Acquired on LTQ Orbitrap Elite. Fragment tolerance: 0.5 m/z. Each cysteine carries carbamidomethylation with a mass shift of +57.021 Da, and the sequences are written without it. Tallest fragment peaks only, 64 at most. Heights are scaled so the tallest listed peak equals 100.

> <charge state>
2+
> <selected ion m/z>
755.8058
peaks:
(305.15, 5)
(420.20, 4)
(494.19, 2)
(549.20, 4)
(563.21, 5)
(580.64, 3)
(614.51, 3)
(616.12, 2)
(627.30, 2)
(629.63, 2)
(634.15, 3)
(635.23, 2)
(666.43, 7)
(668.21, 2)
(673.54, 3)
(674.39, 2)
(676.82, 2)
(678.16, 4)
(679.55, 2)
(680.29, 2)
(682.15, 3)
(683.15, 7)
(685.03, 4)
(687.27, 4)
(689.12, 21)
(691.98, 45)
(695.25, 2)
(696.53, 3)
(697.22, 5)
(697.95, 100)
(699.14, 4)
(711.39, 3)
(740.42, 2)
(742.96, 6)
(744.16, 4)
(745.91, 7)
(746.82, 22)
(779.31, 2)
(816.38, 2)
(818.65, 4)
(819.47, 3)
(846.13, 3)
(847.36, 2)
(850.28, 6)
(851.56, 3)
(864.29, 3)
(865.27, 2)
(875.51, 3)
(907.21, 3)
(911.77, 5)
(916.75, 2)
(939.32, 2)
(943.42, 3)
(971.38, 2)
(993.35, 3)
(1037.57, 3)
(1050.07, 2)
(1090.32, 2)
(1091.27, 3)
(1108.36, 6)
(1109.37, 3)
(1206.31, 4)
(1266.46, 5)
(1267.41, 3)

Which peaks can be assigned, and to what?
305.15	y3
420.20	y4
549.20	y5
779.31	y7
850.28	y8
494.19	b4
1091.27	b9
1206.31	b10
563.21	b5-H3PO4
864.29	b8-H3PO4
993.35	b9-H3PO4
1108.36	b10-H3PO4
1266.46	b12-H3PO4
746.82	precursor-H2O^2+
865.27	b8-H3PO4 isotope
1109.37	b10-H3PO4 isotope

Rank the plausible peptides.
RSYSS[+79.9663]ATEEDSAK
Certainty: 0.85
Lower-ranked matches: RSYS[+79.9663]SATEEDSAK (0.05)
The doubt is over which residue is modified.

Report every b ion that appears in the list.
b4, b9 and b10.

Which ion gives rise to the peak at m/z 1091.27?
m/z 1091.27 = b9; the first 9 residues (RSYSSATEE), charge 1+.

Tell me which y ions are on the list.
y3, y4, y5, y7 and y8.